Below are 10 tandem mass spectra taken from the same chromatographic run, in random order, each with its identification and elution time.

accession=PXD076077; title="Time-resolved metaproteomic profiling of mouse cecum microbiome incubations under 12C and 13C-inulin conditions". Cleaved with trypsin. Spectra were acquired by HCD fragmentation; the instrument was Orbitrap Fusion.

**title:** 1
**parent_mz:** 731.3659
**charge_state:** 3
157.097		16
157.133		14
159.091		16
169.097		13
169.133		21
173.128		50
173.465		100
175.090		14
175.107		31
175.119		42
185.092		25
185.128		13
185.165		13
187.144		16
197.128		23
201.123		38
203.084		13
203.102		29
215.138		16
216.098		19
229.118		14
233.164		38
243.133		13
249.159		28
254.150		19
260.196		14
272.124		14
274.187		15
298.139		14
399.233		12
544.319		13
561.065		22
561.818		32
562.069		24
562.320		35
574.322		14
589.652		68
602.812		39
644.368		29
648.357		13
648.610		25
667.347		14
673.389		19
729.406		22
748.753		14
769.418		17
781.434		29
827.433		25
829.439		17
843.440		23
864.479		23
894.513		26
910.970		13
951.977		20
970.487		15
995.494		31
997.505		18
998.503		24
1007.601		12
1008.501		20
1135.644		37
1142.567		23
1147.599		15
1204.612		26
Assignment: TTSSYDDSSIQILHGLEAVR (firm, 99%)
Ion assignments:
175.11: a2
175.12: y1
185.09: b2-H2O
203.10: b2
272.12: b3-H2O
274.19: y2
644.37: y6
769.42: y14++
781.43: y7
894.51: y8
951.98: y17++
995.49: y18++
1007.60: y9
RT: 62.6 min

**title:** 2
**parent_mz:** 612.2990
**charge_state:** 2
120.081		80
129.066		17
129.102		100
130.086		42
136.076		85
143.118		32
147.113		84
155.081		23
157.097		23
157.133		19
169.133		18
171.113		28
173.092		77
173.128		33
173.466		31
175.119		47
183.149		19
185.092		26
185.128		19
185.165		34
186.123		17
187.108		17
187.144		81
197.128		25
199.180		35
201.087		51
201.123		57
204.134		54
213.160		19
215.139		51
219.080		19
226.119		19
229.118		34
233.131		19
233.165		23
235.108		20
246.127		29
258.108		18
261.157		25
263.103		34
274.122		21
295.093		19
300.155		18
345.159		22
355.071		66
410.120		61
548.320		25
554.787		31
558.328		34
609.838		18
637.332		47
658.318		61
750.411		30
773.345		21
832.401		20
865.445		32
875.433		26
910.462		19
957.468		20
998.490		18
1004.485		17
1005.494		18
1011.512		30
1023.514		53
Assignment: AEGTDIGNYVGK (firm, 99%)
Ion assignments:
129.10: y1-H2O
130.09: y1-NH3
136.08: imm(Y)
147.11: y1
173.09: a2
186.12: y2-H2O
187.11: y2-NH3
201.09: b2
204.13: y2
258.11: b3
637.33: y6
750.41: y7
865.45: y8
1005.49: y10-H2O
1023.51: y10
RT: 26.0 min

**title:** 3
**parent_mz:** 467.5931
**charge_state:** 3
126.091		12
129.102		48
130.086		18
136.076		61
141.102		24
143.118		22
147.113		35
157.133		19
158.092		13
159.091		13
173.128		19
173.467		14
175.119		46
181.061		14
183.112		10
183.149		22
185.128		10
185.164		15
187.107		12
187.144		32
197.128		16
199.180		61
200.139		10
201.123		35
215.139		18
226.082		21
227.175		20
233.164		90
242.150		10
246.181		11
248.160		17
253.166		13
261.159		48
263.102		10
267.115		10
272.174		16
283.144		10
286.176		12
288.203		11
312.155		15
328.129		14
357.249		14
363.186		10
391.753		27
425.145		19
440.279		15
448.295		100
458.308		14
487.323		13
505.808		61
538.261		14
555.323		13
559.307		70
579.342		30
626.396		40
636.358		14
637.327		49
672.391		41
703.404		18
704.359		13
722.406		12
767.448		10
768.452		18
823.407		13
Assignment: ENFDLRPAGIIR (firm, 99%)
Ion assignments:
158.09: y1-NH3
175.12: y1
226.08: b2-H2O
242.15: internal AGI
288.20: y2
391.75: y7++
448.30: y8++
458.31: y4
505.81: y9++
579.34: y10++
626.40: y6
636.36: y11++
RT: 42.8 min

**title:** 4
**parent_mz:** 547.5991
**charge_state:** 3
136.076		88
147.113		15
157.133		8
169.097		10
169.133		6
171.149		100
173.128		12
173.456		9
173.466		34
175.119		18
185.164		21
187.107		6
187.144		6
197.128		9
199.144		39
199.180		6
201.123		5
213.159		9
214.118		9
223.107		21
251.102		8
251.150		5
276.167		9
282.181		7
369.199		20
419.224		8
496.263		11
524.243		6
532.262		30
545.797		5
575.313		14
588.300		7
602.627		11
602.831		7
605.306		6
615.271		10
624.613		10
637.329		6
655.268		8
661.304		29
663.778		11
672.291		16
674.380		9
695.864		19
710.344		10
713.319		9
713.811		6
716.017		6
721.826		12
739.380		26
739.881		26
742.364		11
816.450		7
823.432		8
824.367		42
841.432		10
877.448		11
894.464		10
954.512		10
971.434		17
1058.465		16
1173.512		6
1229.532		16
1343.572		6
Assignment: VVVNGNSFYEYGHR (firm, 99%)
Ion assignments:
136.08: imm(Y)
171.15: a2
175.12: y1
199.14: b2
214.12: internal VN
369.20: y3
532.26: y4
615.27: y10++
661.30: y5
663.78: y11-NH3++
672.29: y11++
721.83: y12++
824.37: y6
971.43: y7
1058.47: y8
1229.53: y10
1343.57: y11
Likely interfering peptide: YSGELHLVHWNSAK, charge 3, m/z 547.61; its peaks: y1 147.11, b2 251.10, y4 419.22, y5 605.31, y6 742.36, y7 841.43, y8 954.51
RT: 31.2 min

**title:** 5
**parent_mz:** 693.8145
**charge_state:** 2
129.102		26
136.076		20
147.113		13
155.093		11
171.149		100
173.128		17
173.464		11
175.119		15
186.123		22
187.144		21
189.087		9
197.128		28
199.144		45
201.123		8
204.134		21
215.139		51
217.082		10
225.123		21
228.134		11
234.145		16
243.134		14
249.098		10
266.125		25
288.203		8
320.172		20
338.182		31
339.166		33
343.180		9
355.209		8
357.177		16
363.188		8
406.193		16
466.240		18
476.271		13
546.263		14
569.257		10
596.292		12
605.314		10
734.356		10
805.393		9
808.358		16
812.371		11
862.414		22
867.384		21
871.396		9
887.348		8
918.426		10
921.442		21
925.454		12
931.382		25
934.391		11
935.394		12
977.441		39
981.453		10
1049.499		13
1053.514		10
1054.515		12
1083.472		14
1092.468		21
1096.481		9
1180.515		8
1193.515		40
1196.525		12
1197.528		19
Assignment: ELNVGSM[+15.9949]AYSDGK (firm, 99%)
Ion assignments:
129.10: y1-H2O
136.08: imm(Y)
147.11: y1
186.12: y2-H2O
204.13: y2
215.14: a2
225.12: b2-H2O
243.13: b2
339.17: b3-H2O
357.18: b3
406.19: y4
569.26: y5
867.38: y9-CH4SO
931.38: y9
RT: 20.2 min

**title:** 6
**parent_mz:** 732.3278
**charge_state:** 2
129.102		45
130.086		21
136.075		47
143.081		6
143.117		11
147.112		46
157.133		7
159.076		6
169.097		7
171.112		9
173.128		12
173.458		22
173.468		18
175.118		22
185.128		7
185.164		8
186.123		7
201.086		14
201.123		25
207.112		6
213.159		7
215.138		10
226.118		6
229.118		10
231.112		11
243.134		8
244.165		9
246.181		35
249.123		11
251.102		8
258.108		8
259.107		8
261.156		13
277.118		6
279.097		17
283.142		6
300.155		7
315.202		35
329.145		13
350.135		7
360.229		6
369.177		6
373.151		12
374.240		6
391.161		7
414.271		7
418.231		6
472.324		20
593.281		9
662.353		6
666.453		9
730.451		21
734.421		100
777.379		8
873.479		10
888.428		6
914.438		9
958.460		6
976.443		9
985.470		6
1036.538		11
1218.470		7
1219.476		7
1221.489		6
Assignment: YDAEAHDMIGDVK (firm, 99%)
Ion assignments:
129.10: y1-H2O
130.09: y1-NH3
136.08: imm(Y)
147.11: y1
246.18: y2
251.10: a2
279.10: b2
350.14: b3
418.23: y4
593.28: y11++
662.35: y6
777.38: y7
914.44: y8
985.47: y9
1218.47: b11
1219.48: b11 M+1
RT: 25.8 min

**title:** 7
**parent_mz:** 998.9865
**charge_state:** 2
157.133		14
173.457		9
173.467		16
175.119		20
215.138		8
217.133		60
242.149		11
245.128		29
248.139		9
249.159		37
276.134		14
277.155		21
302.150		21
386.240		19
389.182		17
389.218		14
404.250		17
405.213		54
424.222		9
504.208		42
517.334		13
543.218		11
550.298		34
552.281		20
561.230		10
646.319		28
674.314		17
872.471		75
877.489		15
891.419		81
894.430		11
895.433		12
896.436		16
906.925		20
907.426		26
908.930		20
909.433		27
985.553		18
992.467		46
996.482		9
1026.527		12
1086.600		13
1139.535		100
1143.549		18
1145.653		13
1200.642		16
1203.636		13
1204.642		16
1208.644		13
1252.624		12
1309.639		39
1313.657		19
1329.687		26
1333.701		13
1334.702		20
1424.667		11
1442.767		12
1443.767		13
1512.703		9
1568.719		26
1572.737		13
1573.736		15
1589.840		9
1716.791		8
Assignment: AIPFGSDGIFTPEDFVER (firm, 99%)
Ion assignments:
157.13: a2
175.12: y1
302.15: internal PFG
389.18: internal PFGS
504.21: internal PFGSD
550.30: y4
561.23: internal PFGSDG
646.32: y11-H2O++
891.42: y7
906.93: y16++
907.43: y16++ M+1
992.47: y8
1139.54: y9
1252.62: y10
1309.64: y11
1424.67: y12
1568.72: y14
Likely interfering peptide: YLQFIENTLPEELSGIK, charge 2, m/z 997.53; its peaks: b2 277.16, y4 404.25, b3 405.21, y5 517.33, b4 552.28, y8 872.47, y9 985.55, y10 1086.60, y11 1200.64, y12 1329.69, y13 1442.77, y14 1589.84
RT: 75.6 min

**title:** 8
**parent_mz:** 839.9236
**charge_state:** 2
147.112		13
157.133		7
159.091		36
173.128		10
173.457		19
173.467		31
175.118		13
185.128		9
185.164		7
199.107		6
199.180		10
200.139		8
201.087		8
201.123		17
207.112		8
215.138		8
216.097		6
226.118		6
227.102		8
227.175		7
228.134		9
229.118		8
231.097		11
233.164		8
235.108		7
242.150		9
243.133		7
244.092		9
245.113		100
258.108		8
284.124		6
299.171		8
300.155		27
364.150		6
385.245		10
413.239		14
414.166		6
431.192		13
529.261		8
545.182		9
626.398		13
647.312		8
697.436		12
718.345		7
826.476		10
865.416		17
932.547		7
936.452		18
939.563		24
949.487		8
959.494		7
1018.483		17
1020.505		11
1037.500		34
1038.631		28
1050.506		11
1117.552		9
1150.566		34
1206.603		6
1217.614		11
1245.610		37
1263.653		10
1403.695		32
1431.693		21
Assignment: TEANLLTAFAGESQAR (firm, 99%)
Ion assignments:
175.12: y1
231.10: b2
284.12: b3-H2O
529.26: b5
647.31: y6
718.35: y7
865.42: y8
936.45: y9
1037.50: y10
RT: 58.9 min

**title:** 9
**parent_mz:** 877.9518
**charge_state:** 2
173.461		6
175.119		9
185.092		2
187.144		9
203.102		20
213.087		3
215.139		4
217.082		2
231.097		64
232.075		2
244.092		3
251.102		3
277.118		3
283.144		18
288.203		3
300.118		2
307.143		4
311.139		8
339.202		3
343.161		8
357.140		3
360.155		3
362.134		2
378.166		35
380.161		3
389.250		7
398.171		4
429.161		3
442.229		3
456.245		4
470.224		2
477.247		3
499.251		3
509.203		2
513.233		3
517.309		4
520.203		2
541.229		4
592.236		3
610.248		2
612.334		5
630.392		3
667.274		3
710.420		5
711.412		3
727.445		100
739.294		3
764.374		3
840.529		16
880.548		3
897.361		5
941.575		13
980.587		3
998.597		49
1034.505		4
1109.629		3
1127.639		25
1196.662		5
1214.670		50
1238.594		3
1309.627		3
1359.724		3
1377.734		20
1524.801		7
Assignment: TEFYSEGTIPLQTLR (firm, 99%)
Ion assignments:
175.12: y1
187.14: internal TI-CO
203.10: a2
213.09: b2-H2O
215.14: internal TI
217.08: internal SE
231.10: b2
251.10: internal YS
277.12: internal EF
283.14: internal FY-CO
288.20: y2
311.14: internal FY
339.20: internal PLQ
360.16: b3-H2O
378.17: b3
380.16: internal FYS-H2O
389.25: y3
398.17: internal FYS
513.23: a4
517.31: y4
541.23: b4
610.25: b5-H2O
630.39: y5
710.42: y6-NH3
727.45: y6
739.29: b6-H2O
840.53: y7
897.36: b8-H2O
941.58: y8
980.59: y9-H2O
998.60: y9
1109.63: y10-H2O
1127.64: y10
1196.66: y11-H2O
1214.67: y11
1238.59: b11
1359.72: y12-H2O
1377.73: y12
1524.80: y13
RT: 59.2 min

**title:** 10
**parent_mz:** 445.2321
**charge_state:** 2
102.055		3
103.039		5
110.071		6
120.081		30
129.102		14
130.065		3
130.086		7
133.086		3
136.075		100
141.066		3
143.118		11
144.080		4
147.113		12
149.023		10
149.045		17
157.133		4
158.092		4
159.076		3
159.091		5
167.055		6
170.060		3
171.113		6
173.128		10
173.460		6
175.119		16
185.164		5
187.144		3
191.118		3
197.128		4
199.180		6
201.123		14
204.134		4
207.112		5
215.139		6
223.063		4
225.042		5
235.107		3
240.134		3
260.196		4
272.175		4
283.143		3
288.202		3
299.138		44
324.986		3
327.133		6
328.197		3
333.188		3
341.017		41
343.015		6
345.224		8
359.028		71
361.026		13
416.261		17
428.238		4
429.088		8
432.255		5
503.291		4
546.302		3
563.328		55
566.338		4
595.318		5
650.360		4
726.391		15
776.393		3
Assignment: YYFAGIR (firm, 99%)
Ion assignments:
120.08: imm(F)
136.08: imm(Y)
143.12: internal GI-CO
158.09: y1-NH3
171.11: internal GI
175.12: y1
288.20: y2
299.14: a2
327.13: b2
328.20: y3-NH3
345.22: y3
416.26: y4
546.30: y5-NH3
563.33: y5
726.39: y6
RT: 35.4 min